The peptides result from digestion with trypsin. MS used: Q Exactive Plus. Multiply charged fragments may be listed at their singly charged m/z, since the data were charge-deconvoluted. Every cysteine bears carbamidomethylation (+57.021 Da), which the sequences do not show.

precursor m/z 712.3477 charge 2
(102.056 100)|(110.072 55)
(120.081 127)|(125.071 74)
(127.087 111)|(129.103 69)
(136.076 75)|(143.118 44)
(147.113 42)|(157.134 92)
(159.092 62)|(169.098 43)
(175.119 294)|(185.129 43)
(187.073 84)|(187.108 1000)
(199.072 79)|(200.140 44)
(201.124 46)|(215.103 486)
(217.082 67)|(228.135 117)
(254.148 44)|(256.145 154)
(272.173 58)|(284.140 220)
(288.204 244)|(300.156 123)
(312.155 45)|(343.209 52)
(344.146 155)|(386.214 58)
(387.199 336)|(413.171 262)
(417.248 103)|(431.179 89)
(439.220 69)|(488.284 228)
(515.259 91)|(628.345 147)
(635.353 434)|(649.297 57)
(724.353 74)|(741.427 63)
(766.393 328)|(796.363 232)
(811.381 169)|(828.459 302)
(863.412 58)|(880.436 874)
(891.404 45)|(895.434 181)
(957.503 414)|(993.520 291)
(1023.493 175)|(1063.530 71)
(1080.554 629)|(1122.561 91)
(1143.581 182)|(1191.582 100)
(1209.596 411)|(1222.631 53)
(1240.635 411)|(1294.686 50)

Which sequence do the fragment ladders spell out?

The precursor's neutral mass is 1422.681 Da, given m/z 712.3477 and charge 2+.

y ladder as read from the C-terminus, with water plus a proton (19.018) as the base:
y1 175.119: +156.101 = R
y2 288.204: +113.085 = L/I
y3 417.248: +129.044 = E
y4 488.284: +71.036 = A
y5 635.353: +147.069 = F
y6 766.393: +131.040 = M
y7 880.436: +114.043 = N
y8 993.520: +113.084 = L/I
y9 1080.554: +87.034 = S
y10 1209.596: +129.042 = E
Subtract the last y ion from the whole peptide (MH+): 214.09 = perhaps D + V (order unknown)

b series from the N-terminal end, starting value H+ (1.007):
b2 215.103: +214.096 = perhaps D + V (order unknown)
b3 344.146: +129.043 = E
b4 431.179: +87.033 = S

Reading, N- to C-terminus: [gap 214.096]ESLNMFAELR (unresolved stretches are given as masses). Mass does not tell L from I, so L stands for either.

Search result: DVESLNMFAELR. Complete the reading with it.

Gap 214.096 -> DV (214.095)
Whole peptide: calculated 1422.681 Da, measured 1422.681.

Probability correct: 0.99
Peaks accounted for:
* 187.108 = a2
* 880.436 = y7
* 1080.554 = y9
* 215.103 = b2
* 635.353 = y5
* 1209.596 = y10
* 766.393 = y6
* 175.119 = y1
* 993.520 = y8
* 413.171 = b4-18
* 288.204 = y2
* 488.284 = y4
* 344.146 = b3
* 120.081 = imm(F)
* 228.135 = LN internal
* 417.248 = y3
* 1191.582 = y10-18
* 102.056 = imm(E)
* 431.179 = b4
* 199.072 = ES-18 internal
* 1063.530 = y9-17
* 217.082 = ES internal
* 863.412 = y7-17
* 201.124 = SL internal
* 200.140 = LN-28 internal